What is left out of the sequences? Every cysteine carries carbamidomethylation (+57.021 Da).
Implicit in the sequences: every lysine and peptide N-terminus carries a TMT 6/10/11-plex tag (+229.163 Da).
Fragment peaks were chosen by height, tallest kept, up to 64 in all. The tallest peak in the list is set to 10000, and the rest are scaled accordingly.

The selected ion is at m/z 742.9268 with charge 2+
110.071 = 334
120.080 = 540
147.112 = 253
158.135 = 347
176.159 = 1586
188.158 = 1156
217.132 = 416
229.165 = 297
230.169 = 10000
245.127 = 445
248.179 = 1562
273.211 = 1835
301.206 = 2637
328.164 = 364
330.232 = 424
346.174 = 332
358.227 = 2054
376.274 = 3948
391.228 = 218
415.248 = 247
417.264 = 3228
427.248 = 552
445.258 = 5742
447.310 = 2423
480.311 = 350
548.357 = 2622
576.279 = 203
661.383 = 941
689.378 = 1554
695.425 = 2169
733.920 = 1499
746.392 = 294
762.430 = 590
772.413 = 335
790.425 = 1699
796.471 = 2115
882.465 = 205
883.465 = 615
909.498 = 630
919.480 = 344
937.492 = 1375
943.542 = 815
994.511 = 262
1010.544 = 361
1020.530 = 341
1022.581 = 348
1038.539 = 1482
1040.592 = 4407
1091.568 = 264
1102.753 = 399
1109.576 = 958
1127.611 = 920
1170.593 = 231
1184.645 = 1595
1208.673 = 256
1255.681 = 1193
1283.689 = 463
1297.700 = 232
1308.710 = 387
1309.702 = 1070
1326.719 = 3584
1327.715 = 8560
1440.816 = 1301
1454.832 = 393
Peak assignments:
imm F: 120.08
PF-CO internal: 217.13
whole tag: 230.17
PF internal: 245.13
a1: 273.21
b1: 301.21
PFT-H2O internal: 328.16
a2: 330.23
PFT internal: 346.17
b2: 358.23
y1: 376.27
a3: 417.26
b3-H2O: 427.25
b3: 445.26
y2: 447.31
y3: 548.36
a5: 661.38
b5: 689.38
y4: 695.43
p-H2O^2: 733.92
a6: 762.43
b6-H2O: 772.41
b6: 790.43
y5: 796.47
a7: 909.50
b7-H2O: 919.48
b7: 937.49
y6: 943.54
a8: 1010.54
b8-H2O: 1020.53
y7-H2O: 1022.58
b8: 1038.54
y7: 1040.59
b9-H2O: 1091.57
b9: 1109.58
y9: 1184.65
Best match: AGSPFTFTAK
ID confidence: 0.99
PTMs: only the fixed ones
Elemental formula: C64[13C]8H111N13[15N]2O18
Share of listed intensity explained: 70%
Bonds covered: 9 of 9
From protein: Uncharacterized protein (NEMVEDRAFT_v1g213259, A7SJL2)
Protein's organism: Nematostella vectensis
Order not shown by the fragments: none

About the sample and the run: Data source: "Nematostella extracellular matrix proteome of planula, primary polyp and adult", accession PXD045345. Source species: Nematostella vectensis. Sample conditions: material: decellularized mesoglea (extracellular matrix). Protein cleavage by trypsin. The peptides were measured on Q Exactive.